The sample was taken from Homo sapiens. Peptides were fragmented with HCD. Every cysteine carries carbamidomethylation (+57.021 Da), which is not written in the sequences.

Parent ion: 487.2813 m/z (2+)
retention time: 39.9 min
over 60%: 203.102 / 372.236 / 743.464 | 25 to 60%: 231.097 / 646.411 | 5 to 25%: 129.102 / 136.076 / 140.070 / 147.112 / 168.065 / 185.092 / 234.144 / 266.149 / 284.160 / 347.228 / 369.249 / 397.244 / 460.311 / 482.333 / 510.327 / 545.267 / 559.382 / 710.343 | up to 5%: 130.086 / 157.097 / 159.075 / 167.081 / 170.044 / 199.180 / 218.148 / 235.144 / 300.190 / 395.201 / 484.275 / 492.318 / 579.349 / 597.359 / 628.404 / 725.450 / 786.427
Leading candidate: TEPSVILSK (firm)
Mods: none; Formula: C43H76N10O15; Theoretical neutral mass: 972.5492 Da; Mass error: -1.1 ppm; Intensity explained: 84%; Species: Homo sapiens; Residues whose order the peaks leave open: T1-E2
Peak labels: 129.102 y(1)-H2O | 130.086 y(1)-NH3 | 147.112 y(1) | 157.097 internal PS-CO | 167.081 internal PS-H2O | 185.092 internal PS | 203.102 a(2) | 231.097 b(2) | 234.144 y(2) | 266.149 internal PSV-H2O | 284.160 internal PSV | 300.190 internal SVI | 347.228 y(3) | 372.236 y(7)++ | 397.244 internal PSVI | 460.311 y(4) | 510.327 internal PSVIL | 559.382 y(5) | 597.359 internal PSVILS | 628.404 y(6)-H2O | 646.411 y(6) | 725.450 y(7)-H2O | 743.464 y(7)